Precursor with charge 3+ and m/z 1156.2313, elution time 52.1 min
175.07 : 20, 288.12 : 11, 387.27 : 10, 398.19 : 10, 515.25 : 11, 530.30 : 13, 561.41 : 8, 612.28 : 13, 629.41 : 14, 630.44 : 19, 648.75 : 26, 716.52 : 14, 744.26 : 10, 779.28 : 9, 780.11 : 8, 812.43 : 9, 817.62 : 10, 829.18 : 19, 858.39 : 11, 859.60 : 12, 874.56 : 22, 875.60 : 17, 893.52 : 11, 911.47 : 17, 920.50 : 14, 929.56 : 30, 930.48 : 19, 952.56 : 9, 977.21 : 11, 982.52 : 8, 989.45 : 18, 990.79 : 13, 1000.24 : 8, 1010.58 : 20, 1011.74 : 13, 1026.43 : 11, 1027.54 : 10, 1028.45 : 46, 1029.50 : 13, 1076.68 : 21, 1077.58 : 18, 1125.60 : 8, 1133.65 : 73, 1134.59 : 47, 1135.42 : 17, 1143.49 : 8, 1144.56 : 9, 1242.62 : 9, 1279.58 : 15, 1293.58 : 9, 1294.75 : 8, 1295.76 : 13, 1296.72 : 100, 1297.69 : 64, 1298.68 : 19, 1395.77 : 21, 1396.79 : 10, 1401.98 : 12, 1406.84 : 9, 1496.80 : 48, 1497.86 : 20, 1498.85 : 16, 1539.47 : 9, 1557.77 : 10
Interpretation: VATDSSSPLAVDVDEAVNSITVYGSDGTSNQVLR [99%]
Modified residues: none
Molecular formula: C145H236N40O58
Monoisotopic mass: 3465.6747 Da
Error: -0.8 ppm
Share of listed intensity explained: 69%
Backbone bonds with an ion: 19 of 33
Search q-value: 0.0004
Assigned peaks: 175.07 y1 | 387.27 b4 or y3 | 561.41 b6 | 629.41 y5 | 630.44 b7-18 | 716.52 y6 | 817.62 y7 | 829.18 b17^2 | 858.39 b9 | 874.56 y8 | 911.47 b10-18 | 920.50 b19-18^2 | 929.56 b10 | 930.48 b10 13C | 977.21 b20-18^2 | 989.45 y9 | 1010.58 b11-18 | 1011.74 b11-18 13C | 1028.45 b11 | 1029.50 b11 13C | 1076.68 y10 | 1077.58 y10 13C | 1125.60 b12-18 | 1133.65 y11 | 1134.59 y11 13C | 1143.49 b12 | 1242.62 b13 | 1296.72 y12 | 1297.69 y12 13C | 1395.77 y13 | 1396.79 y13 13C | 1496.80 y14 | 1497.86 y14 13C | 1557.77 b16

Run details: Digestion was done with trypsin. Spectra were acquired by HCD fragmentation; the instrument was LTQ Orbitrap Elite. Low-resolution MS/MS; allow 0.5 m/z on fragment masses.